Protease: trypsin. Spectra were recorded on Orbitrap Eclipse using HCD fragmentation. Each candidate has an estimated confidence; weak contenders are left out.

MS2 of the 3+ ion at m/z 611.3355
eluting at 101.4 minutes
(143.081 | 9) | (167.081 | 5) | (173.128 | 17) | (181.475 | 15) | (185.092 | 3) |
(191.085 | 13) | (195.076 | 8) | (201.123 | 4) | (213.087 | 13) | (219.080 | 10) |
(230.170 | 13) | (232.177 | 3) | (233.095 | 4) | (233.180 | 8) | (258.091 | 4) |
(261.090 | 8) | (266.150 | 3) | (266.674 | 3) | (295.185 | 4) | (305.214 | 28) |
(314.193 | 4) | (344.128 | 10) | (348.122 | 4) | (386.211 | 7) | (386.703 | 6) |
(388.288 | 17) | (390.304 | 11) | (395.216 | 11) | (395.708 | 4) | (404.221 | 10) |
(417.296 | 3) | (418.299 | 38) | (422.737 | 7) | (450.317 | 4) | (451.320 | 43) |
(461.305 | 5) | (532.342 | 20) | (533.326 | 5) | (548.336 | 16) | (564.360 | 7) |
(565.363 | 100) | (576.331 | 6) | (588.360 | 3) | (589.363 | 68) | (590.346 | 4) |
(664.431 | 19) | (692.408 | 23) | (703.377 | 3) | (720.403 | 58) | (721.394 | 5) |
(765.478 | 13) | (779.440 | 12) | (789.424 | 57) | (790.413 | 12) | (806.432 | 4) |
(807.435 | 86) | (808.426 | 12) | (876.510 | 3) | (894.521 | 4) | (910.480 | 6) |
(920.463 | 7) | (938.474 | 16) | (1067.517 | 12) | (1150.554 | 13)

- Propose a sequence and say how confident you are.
  * [TMTpro]-INGMSMETVNK[TMTpro] (almost certain)

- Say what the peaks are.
  173.128 int(TV-CO), 191.085 int(MS-CO), 201.123 int(TV), 219.080 int(MS), 233.095 int(ME-CO), 261.090 int(ME), 305.214 tag ion, 348.122 int(SME), 390.304 a1, 418.299 b1, 451.320 y1, 532.342 b2, 548.336 y2-NH3, 565.363 y2, 589.363 b3, 664.431 y3, 692.408 a4, 703.377 b4-NH3, 720.403 b4, 765.478 y4, 779.440 a5, 789.424 b5-H2O, 790.413 b5-NH3, 807.435 b5, 876.510 y5-H2O, 894.521 y5, 910.480 a6, 920.463 b6-H2O, 938.474 b6, 1067.517 b7, 1150.554 b8-H2O

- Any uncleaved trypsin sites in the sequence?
  No, none.

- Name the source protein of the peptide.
  Neural cell adhesion molecule L1 (L1cam, P11627, Mus musculus), residues 367 to 377; it is shared, with other genes numbering 1.

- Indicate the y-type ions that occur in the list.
  y1, y2, y3, y4 and y5.

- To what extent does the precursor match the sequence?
  The error is +1.0 ppm, given a calculated m/z of 611.3349.